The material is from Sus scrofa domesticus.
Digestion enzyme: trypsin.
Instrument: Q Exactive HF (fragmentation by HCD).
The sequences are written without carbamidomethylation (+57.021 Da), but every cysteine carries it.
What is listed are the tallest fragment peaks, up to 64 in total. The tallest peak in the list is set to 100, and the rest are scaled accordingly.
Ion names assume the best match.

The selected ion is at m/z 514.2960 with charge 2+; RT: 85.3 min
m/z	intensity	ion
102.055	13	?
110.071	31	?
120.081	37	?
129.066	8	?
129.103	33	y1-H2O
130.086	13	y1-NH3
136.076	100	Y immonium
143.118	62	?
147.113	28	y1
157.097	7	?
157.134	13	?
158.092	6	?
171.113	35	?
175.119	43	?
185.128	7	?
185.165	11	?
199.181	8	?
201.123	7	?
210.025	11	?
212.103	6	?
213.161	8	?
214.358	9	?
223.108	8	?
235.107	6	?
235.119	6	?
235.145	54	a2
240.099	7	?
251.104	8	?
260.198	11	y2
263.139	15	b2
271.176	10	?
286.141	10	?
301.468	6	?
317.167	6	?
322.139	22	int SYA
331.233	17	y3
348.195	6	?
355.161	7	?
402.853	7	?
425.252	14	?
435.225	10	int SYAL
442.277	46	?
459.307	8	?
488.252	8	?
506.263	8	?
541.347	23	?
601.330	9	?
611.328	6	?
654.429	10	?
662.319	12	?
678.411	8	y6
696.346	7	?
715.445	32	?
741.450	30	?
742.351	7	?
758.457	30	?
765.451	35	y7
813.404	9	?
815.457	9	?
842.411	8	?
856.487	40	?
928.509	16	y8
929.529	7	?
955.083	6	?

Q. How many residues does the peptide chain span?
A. Number of residues: 9.

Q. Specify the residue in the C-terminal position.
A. Lysine, written K.

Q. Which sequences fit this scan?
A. VYSYALALK (prob. 99%)
Likely interfering peptide: AVDSLVPIGR, 2+, precursor 513.80. Ions: b2 (171.113), y1 (175.119), b3 (286.141), y4 (442.277), y5 (541.347), y6 (654.429), y8 (856.487)